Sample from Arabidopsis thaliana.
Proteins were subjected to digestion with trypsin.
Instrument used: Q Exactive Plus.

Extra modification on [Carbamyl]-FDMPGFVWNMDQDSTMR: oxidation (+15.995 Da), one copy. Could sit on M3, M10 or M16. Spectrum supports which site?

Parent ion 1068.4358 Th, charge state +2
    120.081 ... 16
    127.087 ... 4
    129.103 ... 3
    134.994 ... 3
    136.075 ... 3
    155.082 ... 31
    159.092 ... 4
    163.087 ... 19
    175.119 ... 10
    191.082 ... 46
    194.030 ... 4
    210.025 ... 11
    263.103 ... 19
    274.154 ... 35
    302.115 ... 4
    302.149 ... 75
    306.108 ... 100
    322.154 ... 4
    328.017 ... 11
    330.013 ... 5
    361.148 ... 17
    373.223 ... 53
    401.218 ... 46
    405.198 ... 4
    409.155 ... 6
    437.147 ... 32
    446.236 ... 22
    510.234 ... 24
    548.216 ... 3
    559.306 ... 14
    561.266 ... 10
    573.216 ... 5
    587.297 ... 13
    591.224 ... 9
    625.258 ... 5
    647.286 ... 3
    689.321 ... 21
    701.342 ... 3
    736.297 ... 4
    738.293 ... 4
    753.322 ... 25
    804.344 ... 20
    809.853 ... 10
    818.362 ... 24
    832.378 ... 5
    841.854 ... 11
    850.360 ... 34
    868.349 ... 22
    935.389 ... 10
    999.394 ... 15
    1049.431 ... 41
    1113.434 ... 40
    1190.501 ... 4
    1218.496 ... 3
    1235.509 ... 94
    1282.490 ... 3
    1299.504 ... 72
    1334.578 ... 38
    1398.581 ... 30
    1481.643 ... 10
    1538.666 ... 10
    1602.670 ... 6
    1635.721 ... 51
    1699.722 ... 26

[Carbamyl]-FDMPGFVWNMDQDSTM[Oxidation]R, with M16 as the site. A modification at M16 accounts for y(4) at 510.234, y(6) at 753.322 and y(7) at 868.349, whereas one at M10 does not. Take y(14) 2+ at 850.360, y(9) at 1113.434 and y(10) at 1299.504: this evidence fits M16 and not M3.

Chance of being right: 0.85
Ion assignments: y(1) (175.119); y(2) (322.154); y(4) (510.234); y(5) (625.258); y(6) (753.322); y(7) (868.349); y(8) (999.394); y(9) (1113.434); y(10) (1299.504); y(11) (1398.581); y(13) (1602.670); y(14) (1699.722); y(14) 2+ (850.360); b(1) (191.082); b(2) (306.108); b(3) (437.147); b(5) (591.224); b(6) (738.293); y(3)-H2O (405.198); y(4)-CH4SO (446.236); y(5)-CH4SO (561.266); y(6)-CH4SO (689.321); y(6)-NH3 (736.297); y(7)-CH4SO (804.344); y(8)-CH4SO (935.389); y(9)-CH4SO (1049.431); y(9)-H2O 2+ (548.216); y(10)-CH4SO (1235.509); y(10)-NH3 (1282.490); y(11)-CH4SO (1334.578); y(12)-CH4SO (1481.643); y(13)-CH4SO (1538.666); y(14)-CH4SO (1635.721); y(14)-CH4SO 2+ (818.362); y(14)-NH3 2+ (841.854); b(5)-H2O (573.216); a(1) (163.087); a(3) (409.155); PG-CO internal (127.087); PG internal (155.082); PGF internal (302.149); PGFV internal (401.218); PGFVW internal (587.297); PGFVWN internal (701.342); imm. F (120.081); imm. W (159.092)